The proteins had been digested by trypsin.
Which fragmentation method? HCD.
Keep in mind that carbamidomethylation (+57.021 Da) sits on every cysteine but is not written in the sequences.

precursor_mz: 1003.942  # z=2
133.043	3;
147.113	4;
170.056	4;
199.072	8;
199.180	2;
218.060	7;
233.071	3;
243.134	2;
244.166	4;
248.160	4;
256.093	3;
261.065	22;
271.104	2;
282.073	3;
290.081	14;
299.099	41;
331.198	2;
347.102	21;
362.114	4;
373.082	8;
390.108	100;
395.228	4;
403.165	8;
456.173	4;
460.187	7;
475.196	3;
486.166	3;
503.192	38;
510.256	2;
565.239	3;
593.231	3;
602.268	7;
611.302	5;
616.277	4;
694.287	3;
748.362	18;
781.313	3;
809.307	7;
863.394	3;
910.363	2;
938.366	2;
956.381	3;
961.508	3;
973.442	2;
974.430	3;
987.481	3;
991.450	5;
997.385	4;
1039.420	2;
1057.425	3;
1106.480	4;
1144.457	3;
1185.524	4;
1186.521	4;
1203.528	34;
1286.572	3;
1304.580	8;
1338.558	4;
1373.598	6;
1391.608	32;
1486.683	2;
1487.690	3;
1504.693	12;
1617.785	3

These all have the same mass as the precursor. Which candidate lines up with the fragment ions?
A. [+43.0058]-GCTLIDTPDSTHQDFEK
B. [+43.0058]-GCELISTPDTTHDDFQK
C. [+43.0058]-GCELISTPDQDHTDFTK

Result: C, [+43.0058]-GCELISTPDQDHTDFTK.

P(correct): 99%
Assignments:
  133.043 imm. C(cam)
  147.113 y_1
  233.071 a_2
  243.134 int EL
  248.160 y_2
  261.065 b_2
  290.081 int CE
  362.114 a_3
  390.108 b_3
  395.228 y_3
  403.165 int CEL
  456.173 int PDQD
  475.196 a_4
  503.192 b_4
  510.256 y_4
  593.231 int PDQDH
  602.268 y_10(2+)
  611.302 y_5
  616.277 b_5
  748.362 y_6
  863.394 y_7
  973.442 y_8-18
  974.430 y_8-17
  991.450 y_8
  1106.480 y_9
  1185.524 y_10-18
  1186.521 y_10-18 iso1
  1203.528 y_10
  1286.572 y_11-18
  1304.580 y_11
  1373.598 y_12-18
  1391.608 y_12
  1486.683 y_13-18
  1487.690 y_13-18 iso1
  1504.693 y_13
  1617.785 y_14